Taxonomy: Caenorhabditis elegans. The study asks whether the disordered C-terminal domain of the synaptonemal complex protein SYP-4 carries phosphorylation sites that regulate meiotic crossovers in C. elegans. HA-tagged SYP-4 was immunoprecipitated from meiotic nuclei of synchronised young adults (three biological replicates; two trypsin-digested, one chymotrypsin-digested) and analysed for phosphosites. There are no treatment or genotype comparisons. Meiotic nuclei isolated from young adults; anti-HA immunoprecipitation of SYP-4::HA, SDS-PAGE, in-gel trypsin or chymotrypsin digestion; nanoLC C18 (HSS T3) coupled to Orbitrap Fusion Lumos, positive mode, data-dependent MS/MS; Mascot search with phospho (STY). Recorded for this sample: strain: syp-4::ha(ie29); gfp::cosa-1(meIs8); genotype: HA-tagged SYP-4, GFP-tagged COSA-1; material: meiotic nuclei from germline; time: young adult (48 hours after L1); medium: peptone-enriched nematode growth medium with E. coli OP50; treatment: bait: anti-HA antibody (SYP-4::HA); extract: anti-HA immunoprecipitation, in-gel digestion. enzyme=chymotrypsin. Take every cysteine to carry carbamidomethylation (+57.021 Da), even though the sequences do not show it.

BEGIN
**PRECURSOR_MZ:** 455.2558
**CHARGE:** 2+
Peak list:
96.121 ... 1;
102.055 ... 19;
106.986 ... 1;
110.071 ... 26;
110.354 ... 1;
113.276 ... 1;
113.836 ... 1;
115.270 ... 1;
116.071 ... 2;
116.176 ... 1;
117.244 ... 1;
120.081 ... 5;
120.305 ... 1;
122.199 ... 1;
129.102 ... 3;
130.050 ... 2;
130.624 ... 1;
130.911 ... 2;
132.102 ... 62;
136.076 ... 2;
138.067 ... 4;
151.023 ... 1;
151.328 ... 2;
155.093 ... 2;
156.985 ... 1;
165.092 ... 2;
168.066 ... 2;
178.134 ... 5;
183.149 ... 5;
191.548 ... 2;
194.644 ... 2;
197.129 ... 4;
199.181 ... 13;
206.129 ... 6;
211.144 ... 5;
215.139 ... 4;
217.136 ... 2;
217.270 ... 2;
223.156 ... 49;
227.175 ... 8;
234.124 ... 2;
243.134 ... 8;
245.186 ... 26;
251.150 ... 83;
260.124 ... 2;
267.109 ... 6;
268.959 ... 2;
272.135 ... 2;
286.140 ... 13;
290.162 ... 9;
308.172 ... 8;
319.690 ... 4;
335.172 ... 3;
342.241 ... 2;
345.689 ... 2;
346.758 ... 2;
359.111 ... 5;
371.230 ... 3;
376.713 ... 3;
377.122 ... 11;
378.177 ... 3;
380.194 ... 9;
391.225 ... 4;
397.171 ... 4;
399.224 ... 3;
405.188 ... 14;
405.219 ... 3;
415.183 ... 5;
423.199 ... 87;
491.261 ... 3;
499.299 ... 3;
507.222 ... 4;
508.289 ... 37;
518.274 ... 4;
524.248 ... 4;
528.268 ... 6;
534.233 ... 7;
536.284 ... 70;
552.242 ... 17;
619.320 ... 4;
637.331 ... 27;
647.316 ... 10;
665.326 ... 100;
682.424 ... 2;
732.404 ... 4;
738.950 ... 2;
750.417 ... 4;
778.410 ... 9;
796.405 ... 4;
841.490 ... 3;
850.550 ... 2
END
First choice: HLGDIELL
Estimated confidence: 99%
Modifications: none
Calculated monoisotopic mass: 908.4967 Da
Precursor mass error: +0.3 ppm
Bonds covered: 6 of 7
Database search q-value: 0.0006
From protein: Transthyretin-like family protein (ttr-14, Q22192)
Residues: 121-128
Species: Caenorhabditis elegans
Stretches of unproven order: H1-L2
Annotated peaks: y_1 (132.102) | y_2 (245.186) | b_2 (251.150) | b_3 (308.172) | b_4 (423.199) | b_5 (536.284) | b_6 (665.326) | b_7 (778.410) | y_2-18 (227.175) | b_3-18 (290.162) | b_4-18 (405.188) | b_5-18 (518.274) | b_6-18 (647.316) | a_2 (223.156) | a_5 (508.289) | a_6 (637.331) | a_7 (750.417) | internal-IE-28 (215.139) | internal-IE (243.134) | internal-LGD (286.140) | internal-LGDI (399.224) | internal-GDIE (415.183) | imm(E) (102.055) | imm(H) (110.071)